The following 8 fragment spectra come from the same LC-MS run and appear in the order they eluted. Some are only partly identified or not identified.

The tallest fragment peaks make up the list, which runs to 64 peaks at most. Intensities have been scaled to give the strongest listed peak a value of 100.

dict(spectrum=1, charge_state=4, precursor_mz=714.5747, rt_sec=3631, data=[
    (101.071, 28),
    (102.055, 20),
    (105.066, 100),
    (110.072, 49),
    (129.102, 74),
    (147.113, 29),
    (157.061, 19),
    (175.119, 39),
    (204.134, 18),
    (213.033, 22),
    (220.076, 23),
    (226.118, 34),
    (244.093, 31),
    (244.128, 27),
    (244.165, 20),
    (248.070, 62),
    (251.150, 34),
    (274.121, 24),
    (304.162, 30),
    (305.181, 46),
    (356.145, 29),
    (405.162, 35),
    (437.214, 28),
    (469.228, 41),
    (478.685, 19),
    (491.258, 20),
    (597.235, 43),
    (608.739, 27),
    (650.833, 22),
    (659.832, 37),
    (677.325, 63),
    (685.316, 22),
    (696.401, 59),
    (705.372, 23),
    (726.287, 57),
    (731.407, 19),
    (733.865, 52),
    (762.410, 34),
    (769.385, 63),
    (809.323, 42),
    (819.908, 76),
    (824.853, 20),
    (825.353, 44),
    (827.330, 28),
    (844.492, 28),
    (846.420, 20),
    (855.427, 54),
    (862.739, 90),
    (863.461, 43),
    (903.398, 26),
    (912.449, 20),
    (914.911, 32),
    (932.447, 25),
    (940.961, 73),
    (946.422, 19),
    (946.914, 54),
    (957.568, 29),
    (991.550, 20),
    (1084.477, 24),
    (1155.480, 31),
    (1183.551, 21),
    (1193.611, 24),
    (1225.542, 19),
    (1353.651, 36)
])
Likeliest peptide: HLDAC(+57.02)ETM(+15.99)GNATAIC(+57.02)SDKTGTLTTNR at M+1 - confident
Calculated monoisotopic mass: 2853.2691 Da; Explained intensity: 48%
Peaks accounted for: Imm-E = 102.055 | Imm-H = 110.072 | y1 = 175.119 | int C(+57.02)S-CO = 220.076 | int DK = 244.128 | int C(+57.02)S = 248.070 | b2 = 251.150 | int IC(+57.02) = 274.121 | b7-H2O++ = 405.162 | b4 = 437.214 | b8-H2O++ = 478.685 | y4 = 491.258 | b11++ = 608.739 | y12++ = 677.325 | b6 = 726.287 | y13++ = 733.865 | y7 = 762.410 | y14++ = 769.385 | b7-H2O = 809.323 | y15++ = 819.908 | b7 = 827.330 | y16++ = 855.427 | y8 = 863.461 | y17++ = 912.449 | y18-NH3++ = 932.447 | y18++ = 940.961 | y9 = 991.550 | y11 = 1193.611 | y12 = 1353.651

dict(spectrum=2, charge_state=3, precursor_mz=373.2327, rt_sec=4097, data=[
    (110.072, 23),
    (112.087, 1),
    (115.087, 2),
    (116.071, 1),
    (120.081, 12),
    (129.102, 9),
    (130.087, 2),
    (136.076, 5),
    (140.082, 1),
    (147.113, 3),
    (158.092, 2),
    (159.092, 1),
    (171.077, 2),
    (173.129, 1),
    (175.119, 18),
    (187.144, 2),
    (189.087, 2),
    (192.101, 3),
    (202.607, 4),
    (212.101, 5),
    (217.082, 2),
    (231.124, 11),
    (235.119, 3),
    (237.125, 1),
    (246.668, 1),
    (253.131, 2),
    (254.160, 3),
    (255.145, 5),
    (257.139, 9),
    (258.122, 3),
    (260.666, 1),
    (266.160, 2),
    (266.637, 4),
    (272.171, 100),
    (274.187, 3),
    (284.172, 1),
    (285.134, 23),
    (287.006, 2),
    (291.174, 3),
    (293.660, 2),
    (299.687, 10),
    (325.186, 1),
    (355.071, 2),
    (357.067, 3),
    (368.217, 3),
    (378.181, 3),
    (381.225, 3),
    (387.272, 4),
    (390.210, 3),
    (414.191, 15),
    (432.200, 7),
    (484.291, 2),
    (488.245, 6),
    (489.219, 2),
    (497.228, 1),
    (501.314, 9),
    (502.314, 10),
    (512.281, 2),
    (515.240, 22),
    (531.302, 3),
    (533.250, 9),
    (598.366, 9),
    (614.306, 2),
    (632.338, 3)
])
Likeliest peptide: (+27.99)-LLKHPNIVR - likely or LLK(+27.99)HPNIVR - unlikely
Localization is not certain.
Peaks accounted for (best match): Imm-H = 110.072 | Imm-R-NH3 = 112.087 | y1-NH3 = 158.092 | y1 = 175.119 | b4++ = 260.666 | y2 = 274.187 | y5-NH3++ = 291.174 | y5++ = 299.687 | int PNI = 325.186 | y6++ = 368.217 | y3 = 387.272 | y4-NH3 = 484.291 | y4 = 501.314 | b4-H2O = 502.314 | y5 = 598.366

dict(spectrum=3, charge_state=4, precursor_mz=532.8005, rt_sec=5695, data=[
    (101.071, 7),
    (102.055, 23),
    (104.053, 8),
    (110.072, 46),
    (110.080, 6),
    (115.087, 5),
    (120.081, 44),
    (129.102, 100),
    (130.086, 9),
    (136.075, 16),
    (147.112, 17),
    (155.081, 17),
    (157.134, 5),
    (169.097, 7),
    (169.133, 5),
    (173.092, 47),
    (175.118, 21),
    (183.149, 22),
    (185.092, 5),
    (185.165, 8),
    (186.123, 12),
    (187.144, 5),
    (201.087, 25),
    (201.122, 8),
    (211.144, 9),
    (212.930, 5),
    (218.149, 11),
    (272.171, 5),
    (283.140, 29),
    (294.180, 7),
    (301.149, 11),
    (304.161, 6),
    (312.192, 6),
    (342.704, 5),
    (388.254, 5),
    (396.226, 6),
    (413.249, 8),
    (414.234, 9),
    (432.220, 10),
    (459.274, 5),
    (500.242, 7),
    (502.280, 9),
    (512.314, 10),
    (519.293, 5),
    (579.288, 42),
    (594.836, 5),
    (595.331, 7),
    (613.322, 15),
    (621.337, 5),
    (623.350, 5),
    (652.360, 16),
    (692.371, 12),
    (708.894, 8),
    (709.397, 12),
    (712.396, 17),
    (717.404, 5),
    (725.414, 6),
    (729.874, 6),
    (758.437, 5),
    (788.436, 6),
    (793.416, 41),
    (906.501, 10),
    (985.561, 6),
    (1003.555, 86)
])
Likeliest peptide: AENGKLVIN(+0.98)GKPITIFQER - probable
Calculated monoisotopic mass: 2127.1688 Da; Mass error: +1.9 ppm; Explained intensity: 54%
Peaks accounted for: Imm-Q = 101.071 | Imm-E = 102.055 | Imm-F = 120.081 | a2 = 173.092 | y1 = 175.118 | int PI-CO = 183.149 | int GK = 186.123 | b2 = 201.087 | int PI = 211.144 | int PIT-H2O = 294.180 | int N(+0.98)GK = 301.149 | y2 = 304.161 | int PIT = 312.192 | int NGKL = 413.249 | int IN(+0.98)GK = 414.234 | y3 = 432.220 | b5 = 500.242 | y8++ = 502.280 | y4 = 579.288 | y10++ = 594.836 | y5 = 692.371 | y12++ = 708.894 | y12++ 13C = 709.397 | b7 = 712.396 | y6 = 793.416 | y7 = 906.501 | y8 = 1003.555

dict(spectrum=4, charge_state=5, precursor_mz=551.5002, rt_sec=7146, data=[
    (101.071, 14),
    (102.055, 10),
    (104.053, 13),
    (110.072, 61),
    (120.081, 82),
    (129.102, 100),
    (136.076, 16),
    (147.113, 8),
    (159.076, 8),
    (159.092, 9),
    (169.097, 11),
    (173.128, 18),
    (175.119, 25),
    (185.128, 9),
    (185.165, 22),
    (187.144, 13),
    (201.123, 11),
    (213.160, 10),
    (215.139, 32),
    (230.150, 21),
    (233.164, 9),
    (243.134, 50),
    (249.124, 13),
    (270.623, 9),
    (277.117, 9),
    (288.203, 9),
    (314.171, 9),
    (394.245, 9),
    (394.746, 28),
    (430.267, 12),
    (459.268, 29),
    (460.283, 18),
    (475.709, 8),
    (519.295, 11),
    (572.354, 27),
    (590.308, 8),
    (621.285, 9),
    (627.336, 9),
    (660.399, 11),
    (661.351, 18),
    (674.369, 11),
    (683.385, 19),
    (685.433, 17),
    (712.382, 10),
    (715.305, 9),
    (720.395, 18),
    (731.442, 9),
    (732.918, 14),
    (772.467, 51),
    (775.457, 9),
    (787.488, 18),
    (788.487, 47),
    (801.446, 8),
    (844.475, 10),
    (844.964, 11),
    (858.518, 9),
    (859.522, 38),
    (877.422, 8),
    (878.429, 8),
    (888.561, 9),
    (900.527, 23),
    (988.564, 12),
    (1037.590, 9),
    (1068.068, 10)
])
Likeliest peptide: ITKFEN(+0.98)AFLSHVISQHQSLLGNIR - probable
Calculated monoisotopic mass: 2752.4660 Da; Mass error: -0.5 ppm; Explained intensity: 52%; Taxon: Mus musculus
Peaks accounted for: Imm-Q = 101.071 | Imm-E = 102.055 | Imm-H = 110.072 | Imm-F = 120.081 | int LS-CO = 173.128 | y1 = 175.119 | int VI-CO = 185.165 | a2 = 187.144 | int LS = 201.123 | int VI = 213.160 | b2 = 215.139 | int TK = 230.150 | int FE-CO = 249.124 | int FE = 277.117 | y2 = 288.203 | y4 = 459.268 | y9++ = 519.295 | y5 = 572.354 | b17+++ = 661.351 | y12-H2O++ = 674.369 | y12++ = 683.385 | y6 = 685.433 | y19+++ = 712.382 | y13++ = 732.918 | y7 = 772.467 | y14++ = 801.446 | y15++ = 844.964 | y8 = 900.527 | y9 = 1037.590 | y19++ = 1068.068

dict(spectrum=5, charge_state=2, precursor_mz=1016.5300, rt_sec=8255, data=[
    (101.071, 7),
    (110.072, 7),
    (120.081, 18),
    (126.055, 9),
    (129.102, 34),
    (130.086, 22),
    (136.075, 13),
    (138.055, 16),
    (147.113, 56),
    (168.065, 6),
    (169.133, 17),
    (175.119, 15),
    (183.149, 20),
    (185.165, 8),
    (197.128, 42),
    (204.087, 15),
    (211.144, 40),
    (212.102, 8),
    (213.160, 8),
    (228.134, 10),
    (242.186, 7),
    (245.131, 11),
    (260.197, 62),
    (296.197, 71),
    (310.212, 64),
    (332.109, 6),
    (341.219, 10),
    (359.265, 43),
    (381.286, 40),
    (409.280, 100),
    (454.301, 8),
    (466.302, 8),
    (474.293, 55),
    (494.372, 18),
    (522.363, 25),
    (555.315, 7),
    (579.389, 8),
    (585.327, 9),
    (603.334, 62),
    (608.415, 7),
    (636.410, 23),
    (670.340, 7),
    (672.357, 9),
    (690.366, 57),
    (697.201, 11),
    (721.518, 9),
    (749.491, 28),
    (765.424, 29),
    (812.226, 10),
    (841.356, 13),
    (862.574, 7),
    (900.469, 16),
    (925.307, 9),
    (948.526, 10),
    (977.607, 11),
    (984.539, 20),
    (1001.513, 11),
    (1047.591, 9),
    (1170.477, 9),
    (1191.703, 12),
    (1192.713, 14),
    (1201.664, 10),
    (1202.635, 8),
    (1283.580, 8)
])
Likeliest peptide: LPVVIGGLLDVDC(+47.98)SEDVIK - probable
Calculated monoisotopic mass: 2031.0446 Da; Mass error: +0.4 ppm; Explained intensity: 77%
Peaks accounted for: y1-H2O = 129.102 | y1-NH3 = 130.086 | y1 = 147.113 | int PV-CO = 169.133 | a2 = 183.149 | int VI-CO = 185.165 | int PV = 197.128 | b2 = 211.144 | int VI = 213.160 | int IGG = 228.134 | y2-H2O = 242.186 | y2 = 260.197 | int PVV = 296.197 | b3 = 310.212 | int SED = 332.109 | int IGGL = 341.219 | y3 = 359.265 | a4 = 381.286 | b4 = 409.280 | int PVVIG = 466.302 | y4 = 474.293 | a5 = 494.372 | b5 = 522.363 | b6 = 579.389 | y5-H2O = 585.327 | y5 = 603.334 | a7 = 608.415 | b7 = 636.410 | y6-H2O = 672.357 | y6 = 690.366 | b8 = 749.491 | y7 = 841.356 | b9 = 862.574 | b10 = 977.607 | y10 = 1170.477 | b12 = 1191.703 | b12 13C = 1192.713

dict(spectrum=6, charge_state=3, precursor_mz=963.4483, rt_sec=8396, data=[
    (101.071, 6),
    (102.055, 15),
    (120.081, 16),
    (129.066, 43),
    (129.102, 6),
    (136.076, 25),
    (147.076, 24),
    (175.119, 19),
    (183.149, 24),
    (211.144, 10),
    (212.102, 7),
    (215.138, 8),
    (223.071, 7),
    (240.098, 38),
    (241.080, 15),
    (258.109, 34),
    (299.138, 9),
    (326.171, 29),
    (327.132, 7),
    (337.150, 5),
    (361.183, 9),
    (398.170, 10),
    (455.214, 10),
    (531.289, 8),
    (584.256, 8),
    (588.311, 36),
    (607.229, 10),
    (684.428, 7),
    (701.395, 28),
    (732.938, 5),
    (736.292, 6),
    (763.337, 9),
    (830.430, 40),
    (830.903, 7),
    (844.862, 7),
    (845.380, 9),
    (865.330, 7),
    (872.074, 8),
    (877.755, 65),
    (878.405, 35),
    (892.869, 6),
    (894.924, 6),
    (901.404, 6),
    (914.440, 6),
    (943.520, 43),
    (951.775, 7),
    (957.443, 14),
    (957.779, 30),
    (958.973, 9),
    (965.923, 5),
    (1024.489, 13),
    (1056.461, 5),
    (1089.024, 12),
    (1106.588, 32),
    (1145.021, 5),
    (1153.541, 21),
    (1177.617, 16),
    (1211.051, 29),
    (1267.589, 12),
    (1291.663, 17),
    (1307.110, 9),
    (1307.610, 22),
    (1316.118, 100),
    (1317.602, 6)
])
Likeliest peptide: EQPLDEEMKEAFQNAYLELGGLGER + a sodium ion in place of a proton (+21.982 Da) (site open) - probable
Taxon: Mus musculus
Peaks accounted for: Imm-Q = 101.071 | a1 = 102.055 | Imm-F = 120.081 | Imm-Y = 136.076 | y1 = 175.119 | int PL-CO = 183.149 | int PL = 211.144 | int E(+21.98)A = 223.071 | b2-H2O = 240.098 | b2-NH3 = 241.080 | b2 = 258.109 | int PLD = 326.171 | b3-H2O = 337.150 | y3 = 361.183 | int PLDE = 455.214 | y5 = 531.289 | int PLDEE = 584.256 | y6 = 588.311 | y7 = 701.395 | y8 = 830.430 | y23+++ = 877.755 | y16++ = 894.924 | y9 = 943.520 | precursor-H2O+++ = 957.443 | precursor-NH3+++ = 957.779 | y17++ = 958.973 | y18++ = 1024.489 | y19++ = 1089.024 | y10 = 1106.588 | y20-NH3++ = 1145.021 | y20++ = 1153.541 | y11 = 1177.617 | y21++ = 1211.051 | y22++ = 1267.589 | y12 = 1291.663 | y23-H2O++ = 1307.110 | y23-NH3++ = 1307.610 | y23++ = 1316.118

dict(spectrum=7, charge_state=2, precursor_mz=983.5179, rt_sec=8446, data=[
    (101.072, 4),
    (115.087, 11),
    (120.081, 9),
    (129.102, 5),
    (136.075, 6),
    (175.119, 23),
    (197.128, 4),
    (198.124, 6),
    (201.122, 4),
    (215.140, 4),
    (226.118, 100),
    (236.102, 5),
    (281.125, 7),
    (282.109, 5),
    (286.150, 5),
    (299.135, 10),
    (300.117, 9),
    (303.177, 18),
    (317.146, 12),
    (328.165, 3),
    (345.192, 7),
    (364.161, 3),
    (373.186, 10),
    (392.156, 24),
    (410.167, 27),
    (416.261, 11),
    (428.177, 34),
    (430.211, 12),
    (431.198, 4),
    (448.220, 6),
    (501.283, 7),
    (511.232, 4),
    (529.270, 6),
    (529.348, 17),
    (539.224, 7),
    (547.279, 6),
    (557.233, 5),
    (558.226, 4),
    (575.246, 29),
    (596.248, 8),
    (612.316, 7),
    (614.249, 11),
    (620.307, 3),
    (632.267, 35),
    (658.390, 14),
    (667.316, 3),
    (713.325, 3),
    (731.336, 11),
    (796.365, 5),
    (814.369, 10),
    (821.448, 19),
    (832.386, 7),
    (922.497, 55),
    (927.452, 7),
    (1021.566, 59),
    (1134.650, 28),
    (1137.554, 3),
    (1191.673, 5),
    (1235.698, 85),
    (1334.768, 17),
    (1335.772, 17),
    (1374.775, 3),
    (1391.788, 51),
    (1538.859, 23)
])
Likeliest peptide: (+27.99)-SSPQFGVTLVTYELLQR - possible or S(+27.99)SPQFGVTLVTYELLQR - unlikely or SS(+27.99)PQFGVTLVTYELLQR - unlikely
Localization is not certain.
Taxon: Mus musculus
Peaks accounted for (best match): Imm-Q = 101.072 | Imm-F = 120.081 | Imm-Y = 136.075 | y1 = 175.119 | int TL-H2O = 197.128 | int PQ-CO = 198.124 | int VT = 201.122 | int TL = 215.140 | int PQ = 226.118 | b3-H2O = 282.109 | y2-NH3 = 286.150 | b3 = 300.117 | y2 = 303.177 | int PQF = 373.186 | b4-H2O = 410.167 | y3 = 416.261 | b4 = 428.177 | int PQFG = 430.211 | y4 = 529.348 | b5-H2O = 557.233 | b5 = 575.246 | b6 = 632.267 | y5 = 658.390 | b7-H2O = 713.325 | b7 = 731.336 | b8-H2O = 814.369 | y6 = 821.448 | b8 = 832.386 | y7 = 922.497 | b9-H2O = 927.452 | y8 = 1021.566 | y9 = 1134.650 | y10 = 1235.698 | y11 = 1334.768 | y11 13C = 1335.772 | y12 = 1391.788 | y13 = 1538.859

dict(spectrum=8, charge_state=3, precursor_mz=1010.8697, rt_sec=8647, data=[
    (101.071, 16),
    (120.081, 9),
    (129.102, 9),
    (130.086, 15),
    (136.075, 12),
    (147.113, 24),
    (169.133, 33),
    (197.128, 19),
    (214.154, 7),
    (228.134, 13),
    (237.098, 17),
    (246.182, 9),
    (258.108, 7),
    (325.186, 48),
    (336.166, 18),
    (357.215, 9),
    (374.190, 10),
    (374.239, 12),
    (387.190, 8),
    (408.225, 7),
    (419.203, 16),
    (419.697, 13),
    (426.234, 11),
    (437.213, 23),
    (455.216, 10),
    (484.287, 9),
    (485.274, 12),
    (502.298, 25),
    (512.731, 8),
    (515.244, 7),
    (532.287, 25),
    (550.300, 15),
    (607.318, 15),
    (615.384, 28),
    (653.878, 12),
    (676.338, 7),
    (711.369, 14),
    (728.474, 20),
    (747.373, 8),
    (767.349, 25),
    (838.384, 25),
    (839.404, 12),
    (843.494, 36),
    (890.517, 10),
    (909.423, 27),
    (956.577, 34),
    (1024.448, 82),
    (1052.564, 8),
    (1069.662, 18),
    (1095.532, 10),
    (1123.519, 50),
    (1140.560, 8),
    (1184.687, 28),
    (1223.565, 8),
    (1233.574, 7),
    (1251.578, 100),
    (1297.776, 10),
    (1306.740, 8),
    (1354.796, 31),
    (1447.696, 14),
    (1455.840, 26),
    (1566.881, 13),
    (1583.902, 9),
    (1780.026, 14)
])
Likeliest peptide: (+27.99)-AHVTLGC(+57.02)AADVQPVQTGLDLLDILQQVK - probable
Calculated monoisotopic mass: 3029.5856 Da; Mass error: +0.6 ppm; Explained intensity: 88%; Taxon: Mus musculus
Peaks accounted for: Imm-Q = 101.071 | y1-H2O = 129.102 | y1-NH3 = 130.086 | y1 = 147.113 | int PV-CO = 169.133 | int PV = 197.128 | int VQ = 228.134 | b2 = 237.098 | y2 = 246.182 | int AAD = 258.108 | int VQP = 325.186 | b3 = 336.166 | y3-NH3 = 357.215 | y3 = 374.239 | int TGLD = 387.190 | b4-H2O = 419.203 | b8++ = 419.697 | int PVQT = 426.234 | b4 = 437.213 | b9++ = 455.216 | y4-H2O = 484.287 | y4-NH3 = 485.274 | y4 = 502.298 | b10++ = 512.731 | b5-H2O = 532.287 | b5 = 550.300 | b6 = 607.318 | y5 = 615.384 | y6 = 728.474 | b7 = 767.349 | b8 = 838.384 | y7 = 843.494 | y16++ = 890.517 | b9 = 909.423 | y8 = 956.577 | b10 = 1024.448 | y9 = 1069.662 | a11 = 1095.532 | b11 = 1123.519 | y10 = 1184.687 | b12-H2O = 1233.574 | b12 = 1251.578 | y11 = 1297.776 | y12 = 1354.796 | b14 = 1447.696 | y13 = 1455.840 | y14-NH3 = 1566.881 | y14 = 1583.902 | y16 = 1780.026

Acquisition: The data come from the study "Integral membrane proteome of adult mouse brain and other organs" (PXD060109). Species sampled: Mus musculus. Recorded for this sample: genotype: wild type; material: forebrain; extract: integral membrane fraction (carbonate-extracted); time: adult. Enzyme: trypsin.